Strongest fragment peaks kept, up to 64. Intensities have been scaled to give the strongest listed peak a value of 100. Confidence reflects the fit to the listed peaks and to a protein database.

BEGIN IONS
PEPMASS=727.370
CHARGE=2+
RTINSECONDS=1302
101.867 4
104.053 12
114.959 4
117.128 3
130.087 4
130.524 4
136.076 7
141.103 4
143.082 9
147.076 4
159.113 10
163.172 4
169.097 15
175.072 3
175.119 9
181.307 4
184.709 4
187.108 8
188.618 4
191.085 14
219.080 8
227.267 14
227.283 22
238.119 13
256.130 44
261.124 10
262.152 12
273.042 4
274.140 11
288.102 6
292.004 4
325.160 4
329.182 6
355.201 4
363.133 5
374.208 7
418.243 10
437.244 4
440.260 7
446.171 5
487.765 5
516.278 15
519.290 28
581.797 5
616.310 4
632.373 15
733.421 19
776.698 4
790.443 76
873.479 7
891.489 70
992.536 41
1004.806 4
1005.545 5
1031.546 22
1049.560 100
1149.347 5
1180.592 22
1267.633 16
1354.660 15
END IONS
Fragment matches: 175.119 (y1) | 262.152 (y2) | 418.243 (y4) | 519.290 (y5) | 632.373 (y6) | 733.421 (y7) | 790.443 (y8) | 891.489 (y9) | 992.536 (y10) | 1049.560 (y11) | 1180.592 (y12) | 1267.633 (y13) | 1354.660 (y14) | 187.108 (b2) | 274.140 (b3) | 873.479 (y9-H2O) | 437.244 (y9-H2O++) | 487.765 (y10-H2O++) | 1031.546 (y11-H2O) | 516.278 (y11-H2O++) | 581.797 (y12-H2O++) | 169.097 (b2-H2O) | 256.130 (b3-H2O) | 159.113 (a2) | 147.076 (internal SS-CO) | 175.072 (internal SS) | 191.085 (internal SM-CO) | 219.080 (internal SM) | 363.133 (internal SSMG) | 104.053 (M immonium)
Suggested sequence: VSSMGTTGTITGVSR
Estimated probability: 99%

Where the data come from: The peptides come from proteins digested with trypsin. The fragmentation method was HCD.